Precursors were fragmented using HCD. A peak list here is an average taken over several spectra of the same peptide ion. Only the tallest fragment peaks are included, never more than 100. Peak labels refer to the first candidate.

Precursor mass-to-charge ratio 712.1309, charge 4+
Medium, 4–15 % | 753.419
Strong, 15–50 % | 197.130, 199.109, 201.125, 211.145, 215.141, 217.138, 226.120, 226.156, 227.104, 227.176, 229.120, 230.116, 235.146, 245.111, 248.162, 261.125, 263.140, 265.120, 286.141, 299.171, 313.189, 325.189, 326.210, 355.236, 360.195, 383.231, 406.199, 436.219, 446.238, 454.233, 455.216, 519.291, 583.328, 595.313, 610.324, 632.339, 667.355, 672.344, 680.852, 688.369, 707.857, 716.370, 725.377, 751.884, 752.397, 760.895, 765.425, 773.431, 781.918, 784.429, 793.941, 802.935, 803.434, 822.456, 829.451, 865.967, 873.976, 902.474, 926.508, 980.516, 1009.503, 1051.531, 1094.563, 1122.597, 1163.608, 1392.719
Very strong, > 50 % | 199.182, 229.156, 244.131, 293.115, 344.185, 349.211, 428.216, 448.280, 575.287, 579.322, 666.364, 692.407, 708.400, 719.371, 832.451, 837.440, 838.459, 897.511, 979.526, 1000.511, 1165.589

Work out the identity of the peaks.
248.162 (y2); 349.211 (y3); 448.280 (y4); 595.313 (y5); 708.400 (y6); 837.440 (y7); 1000.511 (y8); 227.176 (b2); 355.236 (b3); 802.935 (b15 2+); 838.459 (b16 2+); 873.976 (b17 2+); 902.474 (y16-NH3 2+); 1122.597 (y20-H2O 2+); 793.941 (b15-H2O 2+); 829.451 (b16-H2O 2+); 199.182 (a2); 226.120 (int TAA-H2O); 230.116 (int GAT); 244.131 (int TAA); 299.171 (int LQG); 360.195 (int IM(+15.99)V); 406.199 (int YEI); 803.434 (b15 2+ M+1)

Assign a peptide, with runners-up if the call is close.
* LLQGATLQEALEHVTAAVYEIM(+15.99)VTTK - 99%

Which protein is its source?
Pyridoxal kinase PdxY (pdxY, P77150), residues 234 to 259.

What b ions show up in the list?
b2, b3, b15, b16 and b17.

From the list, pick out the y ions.
y2, y3, y4, y5, y6, y7 and y8.

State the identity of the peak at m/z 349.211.
The peak at m/z 349.211 is assigned to y3, which represents the last 3 residues (TTK), charge 1+.